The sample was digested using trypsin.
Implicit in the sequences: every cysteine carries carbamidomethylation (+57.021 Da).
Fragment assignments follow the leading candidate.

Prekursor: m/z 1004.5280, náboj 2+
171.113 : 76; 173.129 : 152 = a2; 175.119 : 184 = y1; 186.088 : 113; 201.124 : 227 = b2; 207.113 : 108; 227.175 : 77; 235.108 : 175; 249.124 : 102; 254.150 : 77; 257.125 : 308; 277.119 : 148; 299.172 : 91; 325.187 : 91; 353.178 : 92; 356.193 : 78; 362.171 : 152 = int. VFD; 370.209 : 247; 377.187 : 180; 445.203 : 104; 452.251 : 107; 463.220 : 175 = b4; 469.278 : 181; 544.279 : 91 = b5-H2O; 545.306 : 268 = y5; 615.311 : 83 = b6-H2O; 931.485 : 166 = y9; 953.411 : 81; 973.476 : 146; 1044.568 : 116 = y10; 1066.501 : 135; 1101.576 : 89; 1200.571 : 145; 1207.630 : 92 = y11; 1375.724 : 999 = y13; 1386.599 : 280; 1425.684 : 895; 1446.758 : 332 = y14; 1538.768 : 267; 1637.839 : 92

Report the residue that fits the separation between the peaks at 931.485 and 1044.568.
The separation is 113.083, consistent with leucine or isoleucine (L/I) at residue mass 113.084.

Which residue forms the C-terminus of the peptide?
Arginine (R).

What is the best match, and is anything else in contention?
{"TVFDVAPAYLSALDGAELR": 0.99}

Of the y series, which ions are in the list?
y1, y5, y9, y10, y11, y13 and y14.

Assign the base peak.
m/z 1375.724 is y13: the last 13 residues (PAYLSALDGAELR), charge 1+.